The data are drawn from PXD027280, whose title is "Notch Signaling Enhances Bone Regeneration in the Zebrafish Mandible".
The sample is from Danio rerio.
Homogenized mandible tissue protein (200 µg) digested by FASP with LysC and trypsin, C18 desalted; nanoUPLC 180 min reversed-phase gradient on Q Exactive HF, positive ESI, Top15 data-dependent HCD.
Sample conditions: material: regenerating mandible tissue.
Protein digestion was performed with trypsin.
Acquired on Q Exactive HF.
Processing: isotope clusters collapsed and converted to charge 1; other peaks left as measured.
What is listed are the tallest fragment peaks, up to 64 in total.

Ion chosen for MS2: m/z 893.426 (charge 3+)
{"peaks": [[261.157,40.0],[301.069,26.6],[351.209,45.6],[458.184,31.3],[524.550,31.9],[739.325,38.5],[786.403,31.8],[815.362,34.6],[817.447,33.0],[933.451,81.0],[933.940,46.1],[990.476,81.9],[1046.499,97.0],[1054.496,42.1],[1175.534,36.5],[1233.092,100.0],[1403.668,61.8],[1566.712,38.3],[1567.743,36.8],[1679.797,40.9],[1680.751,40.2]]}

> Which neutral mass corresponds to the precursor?
In daltons, 2677.256, from (m/z − 1.00728) × 3.

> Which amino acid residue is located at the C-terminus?
It is lysine (K).

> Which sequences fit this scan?
NVEDIELWLYEVEGHLASDDFGK
Conf.: 99%

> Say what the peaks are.
| m/z | ion |
|---|---|
| 351.209 | y3 |
| 739.325 | y7 |
| 1046.499 | y10 |
| 1175.534 | y11 |
| 1403.668 | y13 |
| 1566.712 | y14 |
| 1679.797 | y15 |
| 933.451 | y16++ |
| 1054.496 | y18++ |
| 1233.092 | y21++ |
| 458.184 | b4 |